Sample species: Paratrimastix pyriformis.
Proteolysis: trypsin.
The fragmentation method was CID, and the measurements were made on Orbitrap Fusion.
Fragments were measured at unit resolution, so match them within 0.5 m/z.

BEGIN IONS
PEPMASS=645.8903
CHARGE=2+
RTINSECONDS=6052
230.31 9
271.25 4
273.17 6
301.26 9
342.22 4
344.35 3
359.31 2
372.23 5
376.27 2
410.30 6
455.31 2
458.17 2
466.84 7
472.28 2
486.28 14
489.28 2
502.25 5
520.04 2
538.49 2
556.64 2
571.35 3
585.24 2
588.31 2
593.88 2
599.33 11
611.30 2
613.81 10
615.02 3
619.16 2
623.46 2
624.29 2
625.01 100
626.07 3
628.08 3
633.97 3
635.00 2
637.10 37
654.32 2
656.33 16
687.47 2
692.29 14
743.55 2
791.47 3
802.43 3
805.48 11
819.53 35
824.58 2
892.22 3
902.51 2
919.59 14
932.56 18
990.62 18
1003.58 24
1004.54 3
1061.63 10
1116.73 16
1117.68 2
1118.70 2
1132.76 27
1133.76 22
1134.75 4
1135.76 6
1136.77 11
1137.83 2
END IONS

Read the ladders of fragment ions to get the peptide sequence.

Precursor m/z 645.8903 at 2+ works out to 1289.766 Da neutral mass.

For the y series, read from the C-terminus and start from water plus a proton (19.018):
y? 359.31: +340.29 = an unread stretch
y? 472.28: +112.97 = L/I
y? 692.29: +220.01 = perhaps G + Y (order unknown)
y? 805.48: +113.19 = L/I
y? 919.59: +114.11 = N
y? 990.62: +71.03 = A
What remains between the final y ion and the whole peptide (MH+)? 300.15 = A with the terminal +229.16

Here is the b series, read from the N-terminus and starting from a proton (1.007):
b1 301.26: +300.25 = A with the terminal +229.16
b2 372.23: +70.97 = A
b3 486.28: +114.05 = N
b4 599.33: +113.05 = L/I
b5 656.33: +57.00 = G
b6 819.53: +163.20 = Y
b7 932.56: +113.03 = L/I
b8 1003.58: +71.02 = A
b9 1116.73: +113.15 = L/I
MH+ - H2O - last b ion: 156.03 = R

We match the spectrum to [+229.1629]-AANLGYLALR, calculated mass 1289.766 Da. Note that the steps do not separate L from I.

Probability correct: 0.99
Matched peaks: {"parent-H2O++": 637.10, "b6": 819.53, "b8": 1003.58, "b7": 932.56, "y9": 990.62, "b9": 1116.73, "b5": 656.33, "b3": 486.28, "y8": 919.59, "y6": 692.29, "y7": 805.48, "b4": 599.33, "b1": 301.26, "a1": 273.17, "b2": 372.23, "y3-NH3": 342.22, "y2-NH3": 271.25, "a4": 571.35, "a6": 791.47, "b6-NH3": 802.43, "b8 13C": 1004.54, "a2": 344.35, "y8-NH3": 902.51, "y3": 359.31, "y4-NH3": 455.31, "y4": 472.28, "b9 13C": 1117.68}